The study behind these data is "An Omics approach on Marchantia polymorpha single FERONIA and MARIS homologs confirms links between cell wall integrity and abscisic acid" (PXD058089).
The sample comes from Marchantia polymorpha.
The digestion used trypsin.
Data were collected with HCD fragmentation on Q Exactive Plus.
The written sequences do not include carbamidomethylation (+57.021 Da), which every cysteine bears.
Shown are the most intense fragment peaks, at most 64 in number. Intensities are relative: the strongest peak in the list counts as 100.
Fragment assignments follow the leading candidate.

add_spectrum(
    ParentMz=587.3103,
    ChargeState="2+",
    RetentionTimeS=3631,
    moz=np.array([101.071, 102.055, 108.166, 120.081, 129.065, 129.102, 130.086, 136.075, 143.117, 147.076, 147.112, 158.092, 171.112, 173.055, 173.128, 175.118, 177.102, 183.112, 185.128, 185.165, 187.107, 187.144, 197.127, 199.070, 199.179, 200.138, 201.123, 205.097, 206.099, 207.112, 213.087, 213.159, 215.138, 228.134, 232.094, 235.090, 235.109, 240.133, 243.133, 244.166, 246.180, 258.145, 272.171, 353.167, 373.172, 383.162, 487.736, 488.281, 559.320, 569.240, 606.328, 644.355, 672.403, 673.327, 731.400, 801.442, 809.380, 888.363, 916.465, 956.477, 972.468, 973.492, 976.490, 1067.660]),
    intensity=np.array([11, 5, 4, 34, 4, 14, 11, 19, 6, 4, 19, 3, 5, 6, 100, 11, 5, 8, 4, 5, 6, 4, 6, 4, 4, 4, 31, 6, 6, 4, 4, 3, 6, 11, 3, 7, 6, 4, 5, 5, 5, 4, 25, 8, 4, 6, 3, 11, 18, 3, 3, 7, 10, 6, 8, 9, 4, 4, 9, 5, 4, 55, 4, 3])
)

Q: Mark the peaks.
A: 147.112: y1, 246.180: y2, 488.281: y4, 559.320: y5, 672.403: y6, 801.442: y7, 916.465: y8, 973.492: y9, 201.123: b2, 258.145: b3, 373.172: b4, 129.102: y1-H2O, 130.086: y1-NH3, 956.477: y9-NH3, 183.112: b2-H2O, 240.133: b3-H2O, 173.128: a2, 143.117: LG-CO internal, 171.112: LG internal, 173.055: GD internal, 185.128: LA internal, 200.138: QV-CO internal, 215.138: EL-CO internal, 228.134: QV internal, 243.133: EL internal, 101.071: immonium Q, 102.055: immonium E

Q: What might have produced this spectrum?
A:
  SLGDELANQVK (99%)

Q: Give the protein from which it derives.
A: C2HC NPR-type domain-containing protein (AXG93_1913s1190, A0A176WIT2), residues 246 to 256; it is shared, with other genes numbering 1.

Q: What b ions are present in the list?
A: b2, b3 and b4.

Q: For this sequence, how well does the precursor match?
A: The error is +2.0 ppm relative to the theoretical m/z of 587.3091.

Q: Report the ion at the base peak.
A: At m/z 173.128 the ion is a2, which denotes the first 2 residues (SL), charge 1+, minus CO.